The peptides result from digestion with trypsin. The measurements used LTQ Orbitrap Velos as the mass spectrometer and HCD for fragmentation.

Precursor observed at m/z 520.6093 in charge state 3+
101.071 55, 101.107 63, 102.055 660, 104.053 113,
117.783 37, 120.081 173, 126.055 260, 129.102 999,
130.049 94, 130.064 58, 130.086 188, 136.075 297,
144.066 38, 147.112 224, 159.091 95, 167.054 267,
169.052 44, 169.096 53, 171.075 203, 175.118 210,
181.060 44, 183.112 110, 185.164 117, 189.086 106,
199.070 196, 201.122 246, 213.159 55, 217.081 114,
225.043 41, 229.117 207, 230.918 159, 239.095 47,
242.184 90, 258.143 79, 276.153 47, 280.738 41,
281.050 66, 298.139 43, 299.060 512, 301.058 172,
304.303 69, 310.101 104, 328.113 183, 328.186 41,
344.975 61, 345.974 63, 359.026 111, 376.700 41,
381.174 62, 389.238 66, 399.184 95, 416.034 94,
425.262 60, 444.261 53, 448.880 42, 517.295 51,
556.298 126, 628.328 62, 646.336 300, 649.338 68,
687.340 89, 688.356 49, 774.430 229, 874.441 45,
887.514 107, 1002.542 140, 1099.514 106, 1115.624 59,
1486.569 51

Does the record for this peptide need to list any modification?
None.

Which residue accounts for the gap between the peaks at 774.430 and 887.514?
Observed 113.084, residue mass 113.084, matched to leucine or isoleucine (L/I).

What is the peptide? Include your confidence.
ESEVLDLKEQLEK
Confidence in the match: very high
Alternatives: n/a

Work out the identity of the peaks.
- 147.112: y1
- 276.153: y2
- 389.238: y3
- 517.295: y4
- 646.336: y5
- 774.430: y6
- 887.514: y7
- 444.261: y7++
- 1002.542: y8
- 1115.624: y9
- 217.081: b2
- 129.102: y1-H2O
- 130.086: y1-NH3
- 258.143: y2-H2O
- 628.328: y5-H2O
- 199.070: b2-H2O
- 328.113: b3-H2O
- 102.055: a1
- 189.086: a2
- 328.186: int. VLD
- 101.071: Q immonium
- 101.107: K immonium

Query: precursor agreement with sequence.
With a calculated m/z of 520.6103, the error comes to -1.9 ppm.

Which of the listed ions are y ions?
y1, y2, y3, y4, y5, y6, y7, y8 and y9.

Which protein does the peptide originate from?
Pericentrin (PCNT, O95613), residues 1652 to 1664.

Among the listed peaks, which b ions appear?
b2.